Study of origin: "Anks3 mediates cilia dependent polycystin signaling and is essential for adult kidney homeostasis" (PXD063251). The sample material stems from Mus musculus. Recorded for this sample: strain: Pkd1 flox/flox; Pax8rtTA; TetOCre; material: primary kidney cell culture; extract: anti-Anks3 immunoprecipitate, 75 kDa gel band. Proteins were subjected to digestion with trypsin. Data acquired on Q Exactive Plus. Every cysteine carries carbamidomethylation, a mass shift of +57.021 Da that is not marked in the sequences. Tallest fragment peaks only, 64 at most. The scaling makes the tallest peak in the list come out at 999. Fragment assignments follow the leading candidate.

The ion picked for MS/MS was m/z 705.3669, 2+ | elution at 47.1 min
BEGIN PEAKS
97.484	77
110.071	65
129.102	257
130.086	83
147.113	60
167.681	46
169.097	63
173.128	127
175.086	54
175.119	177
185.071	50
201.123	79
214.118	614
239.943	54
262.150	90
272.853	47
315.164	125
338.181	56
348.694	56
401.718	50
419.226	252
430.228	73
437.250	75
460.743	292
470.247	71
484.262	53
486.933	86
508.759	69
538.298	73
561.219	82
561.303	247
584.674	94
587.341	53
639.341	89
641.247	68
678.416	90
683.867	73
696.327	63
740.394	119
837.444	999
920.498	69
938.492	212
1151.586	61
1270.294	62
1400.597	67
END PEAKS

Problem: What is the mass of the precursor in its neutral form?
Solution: Multiplying (m/z − 1.00728) by 2 gives a neutral mass of 1408.719 Da.

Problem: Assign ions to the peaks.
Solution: [(175.119, "y1 +R"), (338.181, "y2 +Y"), (437.250, "y3 +V"), (538.298, "y4 +T"), (639.341, "y5 +T"), (740.394, "y6 +T"), (837.444, "y7 +P"), (419.226, "y7^2"), (938.492, "y8 +T"), (460.743, "y8-18^2"), (173.128, "int. TV-28"), (201.123, "int. TV")]

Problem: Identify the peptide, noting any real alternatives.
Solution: EKVDTPTTTVYR
Estimated confidence: 0.90
Also possible: KEVDTPTTTVYR (prob. 0.05)
The peaks leave doubt about the order of one residue pair.

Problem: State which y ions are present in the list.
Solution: y1, y2, y3, y4, y5, y6, y7 and y8.

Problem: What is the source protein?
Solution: Threonine--tRNA ligase 2, cytoplasmic (Tars3, Q8BLY2), residues 309 to 320.

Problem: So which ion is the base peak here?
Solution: Peak at m/z 837.444, assigned y7: the last 7 residues (PTTTVYR), charge 1+.

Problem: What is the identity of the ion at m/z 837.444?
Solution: You are looking at y7 at m/z 837.444, which corresponds to the last 7 residues (PTTTVYR), charge 1+.